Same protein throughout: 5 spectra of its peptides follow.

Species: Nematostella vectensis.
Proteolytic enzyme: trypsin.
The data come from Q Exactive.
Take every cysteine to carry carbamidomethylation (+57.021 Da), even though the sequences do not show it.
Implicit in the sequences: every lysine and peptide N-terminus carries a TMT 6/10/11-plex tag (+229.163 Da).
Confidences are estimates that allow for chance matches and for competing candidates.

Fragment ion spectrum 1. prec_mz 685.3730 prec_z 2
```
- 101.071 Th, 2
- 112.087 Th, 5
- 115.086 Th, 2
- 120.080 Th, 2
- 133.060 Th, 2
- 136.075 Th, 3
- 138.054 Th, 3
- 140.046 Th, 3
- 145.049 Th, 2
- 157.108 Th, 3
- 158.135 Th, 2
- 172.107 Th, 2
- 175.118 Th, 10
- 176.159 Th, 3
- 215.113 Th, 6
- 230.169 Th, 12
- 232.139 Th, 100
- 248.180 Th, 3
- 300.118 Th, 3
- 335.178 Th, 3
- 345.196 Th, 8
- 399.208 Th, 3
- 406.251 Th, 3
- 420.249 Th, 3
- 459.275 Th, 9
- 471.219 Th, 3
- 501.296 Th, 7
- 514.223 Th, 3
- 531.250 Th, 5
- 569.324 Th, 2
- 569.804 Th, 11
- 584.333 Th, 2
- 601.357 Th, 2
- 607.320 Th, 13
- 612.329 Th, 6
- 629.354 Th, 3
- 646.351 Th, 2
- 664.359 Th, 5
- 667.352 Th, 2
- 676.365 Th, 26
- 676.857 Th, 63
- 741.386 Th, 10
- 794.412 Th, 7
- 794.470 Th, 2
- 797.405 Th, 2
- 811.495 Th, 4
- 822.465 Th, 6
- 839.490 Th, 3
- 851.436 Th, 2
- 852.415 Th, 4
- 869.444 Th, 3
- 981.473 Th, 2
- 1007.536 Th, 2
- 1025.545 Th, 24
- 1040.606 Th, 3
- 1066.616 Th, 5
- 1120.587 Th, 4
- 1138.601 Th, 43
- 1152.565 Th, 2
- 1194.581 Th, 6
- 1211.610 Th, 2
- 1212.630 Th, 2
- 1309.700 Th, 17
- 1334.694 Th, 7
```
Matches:
1. DRQPLPSDGR (confidence 0.99)
Marked peaks:
232.139,y2
676.857,parent-NH3++
1138.601,b8
676.365,parent-H2O++
1025.545,y9
230.169,cleaved tag
569.804,b8++
741.386,y7
175.118,y1
345.196,b1
501.296,b2
822.465,b5-NH3
612.329,b3-NH3
215.113,y2-NH3
112.087,R-NH3 immonium
531.250,y5
1120.587,b8-H2O
852.415,y8-NH3
811.495,a5
839.490,b5
514.223,y5-NH3
869.444,y8
157.108,y1-H2O
420.249,b5++
629.354,b3
300.118,internal PSD
851.436,y8-H2O
1007.536,y9-H2O
601.357,a3
101.071,Q immonium

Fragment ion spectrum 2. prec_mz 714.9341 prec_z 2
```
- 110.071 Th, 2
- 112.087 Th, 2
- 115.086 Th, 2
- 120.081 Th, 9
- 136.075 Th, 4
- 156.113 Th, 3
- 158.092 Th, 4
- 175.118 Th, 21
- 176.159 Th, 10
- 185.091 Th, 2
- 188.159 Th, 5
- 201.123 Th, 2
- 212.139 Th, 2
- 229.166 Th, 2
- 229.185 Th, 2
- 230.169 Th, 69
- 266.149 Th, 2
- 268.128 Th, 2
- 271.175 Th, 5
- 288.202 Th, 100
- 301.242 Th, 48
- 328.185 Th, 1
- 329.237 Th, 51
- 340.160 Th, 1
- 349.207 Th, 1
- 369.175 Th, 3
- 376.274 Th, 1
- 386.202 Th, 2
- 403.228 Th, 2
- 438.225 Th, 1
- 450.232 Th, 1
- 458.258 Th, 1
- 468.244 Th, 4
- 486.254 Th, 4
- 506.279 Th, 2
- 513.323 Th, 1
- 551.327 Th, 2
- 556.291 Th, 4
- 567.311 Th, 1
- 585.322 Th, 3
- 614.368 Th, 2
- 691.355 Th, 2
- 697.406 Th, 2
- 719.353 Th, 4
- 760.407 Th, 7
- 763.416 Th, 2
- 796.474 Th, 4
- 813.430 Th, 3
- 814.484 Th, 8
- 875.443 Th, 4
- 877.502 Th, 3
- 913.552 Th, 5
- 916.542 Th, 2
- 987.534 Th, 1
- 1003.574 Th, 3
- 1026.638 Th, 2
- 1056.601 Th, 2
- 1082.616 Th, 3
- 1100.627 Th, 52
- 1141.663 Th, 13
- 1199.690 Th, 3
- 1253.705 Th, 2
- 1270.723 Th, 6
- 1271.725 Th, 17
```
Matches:
1. VPSTTVVLDLR (confidence 0.99)
Marked peaks:
288.202,y2
230.169,cleaved tag
1100.627,y10
329.237,b1
301.242,a1
175.118,y1
1141.663,b9
814.484,b6
271.175,y2-NH3
913.552,b7
486.254,internal PSTTV
158.092,y1-NH3
796.474,b6-H2O
585.322,internal PSTTVV
1003.574,y9
1082.616,y10-H2O
697.406,b5-H2O
403.228,y3
201.123,internal TV
614.368,b4
1026.638,b8
185.091,internal PS
112.087,R-NH3 immonium
916.542,y8
386.202,y3-NH3
513.323,b3
328.185,internal VLD

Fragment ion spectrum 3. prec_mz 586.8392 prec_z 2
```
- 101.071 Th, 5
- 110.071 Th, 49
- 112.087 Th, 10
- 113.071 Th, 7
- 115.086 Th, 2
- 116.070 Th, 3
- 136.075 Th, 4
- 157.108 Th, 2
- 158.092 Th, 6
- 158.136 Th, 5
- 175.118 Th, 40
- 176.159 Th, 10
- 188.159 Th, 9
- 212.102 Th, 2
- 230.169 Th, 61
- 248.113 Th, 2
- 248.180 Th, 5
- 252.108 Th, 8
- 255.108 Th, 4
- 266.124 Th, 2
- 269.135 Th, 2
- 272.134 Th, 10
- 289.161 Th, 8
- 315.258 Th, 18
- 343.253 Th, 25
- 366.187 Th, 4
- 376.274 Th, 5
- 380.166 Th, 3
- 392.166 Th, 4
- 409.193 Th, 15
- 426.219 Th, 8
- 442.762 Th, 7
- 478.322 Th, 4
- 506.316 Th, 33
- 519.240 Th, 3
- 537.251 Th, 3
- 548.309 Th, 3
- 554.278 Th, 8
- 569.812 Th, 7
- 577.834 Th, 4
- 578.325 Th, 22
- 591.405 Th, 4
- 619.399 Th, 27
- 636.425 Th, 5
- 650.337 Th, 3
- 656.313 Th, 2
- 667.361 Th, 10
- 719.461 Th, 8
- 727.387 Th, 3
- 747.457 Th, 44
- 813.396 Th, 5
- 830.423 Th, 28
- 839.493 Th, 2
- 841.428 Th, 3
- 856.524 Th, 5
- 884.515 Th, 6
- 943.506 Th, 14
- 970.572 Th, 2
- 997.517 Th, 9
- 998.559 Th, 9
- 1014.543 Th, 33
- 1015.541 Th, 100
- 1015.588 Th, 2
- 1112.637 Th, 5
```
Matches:
1. LYIQHNR (confidence 0.99)
Marked peaks:
230.169,cleaved tag
110.071,H immonium
747.457,b4
175.118,y1
506.316,b2
830.423,y6
619.399,b3
343.253,b1
578.325,parent-NH3++
315.258,a1
409.193,y3-NH3
667.361,y5
112.087,R-NH3 immonium
272.134,y2-NH3
998.559,b6
289.161,y2
719.461,a4
426.219,y3
554.278,y4
252.108,internal HN
442.762,b5++
884.515,b5
158.092,y1-NH3
856.524,a5
813.396,y6-NH3
101.071,Q immonium
591.405,a3
478.322,a2
136.075,Y immonium
577.834,parent-H2O++
537.251,y4-NH3
650.337,y5-NH3
380.166,internal QHN
266.124,internal QH
157.108,y1-H2O

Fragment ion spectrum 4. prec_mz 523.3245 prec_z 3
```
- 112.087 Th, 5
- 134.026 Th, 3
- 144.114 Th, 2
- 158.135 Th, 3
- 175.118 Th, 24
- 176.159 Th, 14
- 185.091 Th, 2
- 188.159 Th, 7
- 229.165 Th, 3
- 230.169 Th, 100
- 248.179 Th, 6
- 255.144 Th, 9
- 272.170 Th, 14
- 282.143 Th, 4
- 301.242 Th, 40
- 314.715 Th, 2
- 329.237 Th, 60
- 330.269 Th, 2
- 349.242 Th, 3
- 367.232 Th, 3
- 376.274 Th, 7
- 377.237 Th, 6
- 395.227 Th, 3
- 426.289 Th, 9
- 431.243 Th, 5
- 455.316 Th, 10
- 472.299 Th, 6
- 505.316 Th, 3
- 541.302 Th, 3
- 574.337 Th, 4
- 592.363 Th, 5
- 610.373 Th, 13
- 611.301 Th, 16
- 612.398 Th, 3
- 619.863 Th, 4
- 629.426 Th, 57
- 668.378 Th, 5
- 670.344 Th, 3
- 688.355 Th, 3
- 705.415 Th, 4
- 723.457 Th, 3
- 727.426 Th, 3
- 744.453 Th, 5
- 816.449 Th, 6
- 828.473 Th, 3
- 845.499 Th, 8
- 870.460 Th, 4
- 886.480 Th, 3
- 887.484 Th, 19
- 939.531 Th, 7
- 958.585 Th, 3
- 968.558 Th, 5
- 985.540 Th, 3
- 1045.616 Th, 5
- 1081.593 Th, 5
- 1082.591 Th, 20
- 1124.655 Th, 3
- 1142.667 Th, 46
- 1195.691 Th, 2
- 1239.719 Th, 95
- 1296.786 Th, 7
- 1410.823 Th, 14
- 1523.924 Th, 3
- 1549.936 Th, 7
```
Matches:
1. VPPSITDKPR (confidence 0.99)
Marked peaks:
230.169,cleaved tag
1239.719,y9
329.237,b1
629.426,y3
1142.667,y8
301.242,a1
175.118,y1
611.301,internal PPSITD
272.170,y2
610.373,b4
455.316,internal KP
426.289,b2
255.144,y2-NH3
845.499,y5
1296.786,b8
939.531,b7
744.453,y4
112.087,R-NH3 immonium
1045.616,y7
592.363,b4-H2O
282.143,internal PPS
574.337,internal TDK
727.426,y4-NH3
828.473,y5-NH3
612.398,y3-NH3
395.227,internal PPSI
1124.655,y8-H2O
958.585,y6
723.457,b5
185.091,internal PS

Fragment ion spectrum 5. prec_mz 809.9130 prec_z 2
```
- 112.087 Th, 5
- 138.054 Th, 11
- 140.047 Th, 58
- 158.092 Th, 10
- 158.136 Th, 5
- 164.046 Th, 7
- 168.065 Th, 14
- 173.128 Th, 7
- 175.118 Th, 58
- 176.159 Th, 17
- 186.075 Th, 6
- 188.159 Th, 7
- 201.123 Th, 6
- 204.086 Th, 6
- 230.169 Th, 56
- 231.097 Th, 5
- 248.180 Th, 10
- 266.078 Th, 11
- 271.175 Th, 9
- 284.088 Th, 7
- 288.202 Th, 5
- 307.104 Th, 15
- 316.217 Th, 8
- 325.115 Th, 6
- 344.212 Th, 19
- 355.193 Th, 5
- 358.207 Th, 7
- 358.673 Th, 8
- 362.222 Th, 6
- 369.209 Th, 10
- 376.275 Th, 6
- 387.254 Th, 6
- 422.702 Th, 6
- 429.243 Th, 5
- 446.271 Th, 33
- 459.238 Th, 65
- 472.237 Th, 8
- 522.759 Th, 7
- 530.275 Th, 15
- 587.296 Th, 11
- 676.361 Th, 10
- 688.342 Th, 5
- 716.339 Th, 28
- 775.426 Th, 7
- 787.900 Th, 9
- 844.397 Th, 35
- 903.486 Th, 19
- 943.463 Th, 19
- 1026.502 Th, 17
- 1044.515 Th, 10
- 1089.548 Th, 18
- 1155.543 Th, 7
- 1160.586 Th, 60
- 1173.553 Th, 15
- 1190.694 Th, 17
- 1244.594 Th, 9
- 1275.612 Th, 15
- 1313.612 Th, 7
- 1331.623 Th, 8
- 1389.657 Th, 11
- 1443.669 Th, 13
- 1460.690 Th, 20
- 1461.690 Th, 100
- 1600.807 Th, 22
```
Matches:
1. NDAGEQVTEASLR (confidence 0.99)
Marked peaks:
459.238,b2
1160.586,y11
175.118,y1
230.169,cleaved tag
844.397,b6
446.271,y4
716.339,b5
903.486,y8
943.463,b7
344.212,b1
1089.548,y10
1026.502,b8-H2O
1275.612,y12
1173.553,b9
530.275,b3
587.296,b4
158.092,y1-NH3
676.361,y6
1044.515,b8
271.175,y2-NH3
1244.594,b10
316.217,a1
1331.623,b11
1155.543,b9-H2O
173.128,internal VT-CO
358.207,y3-NH3
775.426,y7
1313.612,b11-H2O
201.123,internal VT
688.342,a5
112.087,R-NH3 immonium
429.243,y4-NH3
288.202,y2
231.097,internal TE

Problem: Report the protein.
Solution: Cell adhesion molecule-related/down-regulated by oncogenes (V9GVF2).